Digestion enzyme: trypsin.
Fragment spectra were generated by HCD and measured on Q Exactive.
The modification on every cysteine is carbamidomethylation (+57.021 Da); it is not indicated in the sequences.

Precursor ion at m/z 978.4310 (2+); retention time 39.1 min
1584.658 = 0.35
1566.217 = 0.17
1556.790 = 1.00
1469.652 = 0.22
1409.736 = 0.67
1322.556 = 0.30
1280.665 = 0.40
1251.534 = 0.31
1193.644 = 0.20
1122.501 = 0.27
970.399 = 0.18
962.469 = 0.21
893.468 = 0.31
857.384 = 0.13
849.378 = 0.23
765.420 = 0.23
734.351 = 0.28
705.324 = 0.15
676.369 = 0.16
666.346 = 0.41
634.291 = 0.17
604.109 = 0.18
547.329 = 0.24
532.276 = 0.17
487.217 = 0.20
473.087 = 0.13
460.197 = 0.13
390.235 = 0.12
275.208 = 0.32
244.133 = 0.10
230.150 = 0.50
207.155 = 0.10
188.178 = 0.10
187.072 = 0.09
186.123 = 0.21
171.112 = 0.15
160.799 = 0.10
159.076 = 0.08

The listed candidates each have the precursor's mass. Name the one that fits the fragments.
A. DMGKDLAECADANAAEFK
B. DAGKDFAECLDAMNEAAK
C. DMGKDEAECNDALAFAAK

B - DAGKDFAECLDAMNEAAK.

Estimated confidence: very high
Peak identities: a2 (159.076), b2 (187.072), b5 (487.217), y5 (532.276), b6 (634.291), b7 (705.324), y7 (734.351), y8 (849.378), y9 (962.469), y10 (1122.501), y11 (1251.534), y12 (1322.556), y13 (1469.652), y14 (1584.658)
Probably co-isolated: AVTKFESDVTIVFEDKK/2 at m/z 978.52, with b2 (171.112), y2 (275.208), y3 (390.235), b5 (547.329), y5 (666.346), b6 (676.369), y6 (765.420), y10 (1193.644), y13 (1556.790)